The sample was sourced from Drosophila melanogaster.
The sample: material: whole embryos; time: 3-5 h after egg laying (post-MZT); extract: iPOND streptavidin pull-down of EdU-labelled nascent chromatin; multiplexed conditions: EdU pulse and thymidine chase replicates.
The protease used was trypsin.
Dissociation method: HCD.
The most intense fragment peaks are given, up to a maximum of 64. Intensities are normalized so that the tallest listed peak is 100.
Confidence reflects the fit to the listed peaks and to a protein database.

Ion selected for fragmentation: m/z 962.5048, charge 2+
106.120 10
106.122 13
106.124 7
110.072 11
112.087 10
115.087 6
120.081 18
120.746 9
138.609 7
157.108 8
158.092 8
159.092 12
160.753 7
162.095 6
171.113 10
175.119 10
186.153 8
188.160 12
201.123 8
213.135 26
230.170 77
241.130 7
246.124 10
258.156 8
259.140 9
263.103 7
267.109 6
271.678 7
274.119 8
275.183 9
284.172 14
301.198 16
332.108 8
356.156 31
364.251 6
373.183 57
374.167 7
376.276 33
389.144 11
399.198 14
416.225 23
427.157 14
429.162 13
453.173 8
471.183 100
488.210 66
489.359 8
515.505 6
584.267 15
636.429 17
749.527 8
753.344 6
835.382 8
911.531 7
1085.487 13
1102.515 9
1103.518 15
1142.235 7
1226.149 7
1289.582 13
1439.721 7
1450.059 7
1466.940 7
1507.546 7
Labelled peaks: 376.28 -> y1 +K(tmt) | 489.36 -> y2 +L | 636.43 -> y3 +F | 258.16 -> b2 +RT | 373.18 -> b3 +D | 488.21 -> b4 +D | 1102.52 -> b9 | 241.13 -> b2-NH3 | 356.16 -> b3-NH3 | 471.18 -> b4-NH3 | 584.27 -> b5-NH3 | 1085.49 -> b9-NH3 | 201.12 -> internal-IS | 246.12 -> internal-SW-CO | 263.10 -> internal-DF | 274.12 -> internal-SW | 332.11 -> internal-TDD | 389.14 -> internal-SWD | 112.09 -> Imm-R-NH3 | 120.08 -> Imm-F | 159.09 -> Imm-W | 230.17 -> intact tag
Best match: RTDDIISWDADFLK(tmt) (99%)
Modifications: a TMT 6/10/11-plex tag on K14; Explained intensity: 57%; Protein match: GEO01111p1 (SkpA, O77430); Location: 80-93; Stretches of unproven order: R1-T2, I5-D9, A10-D11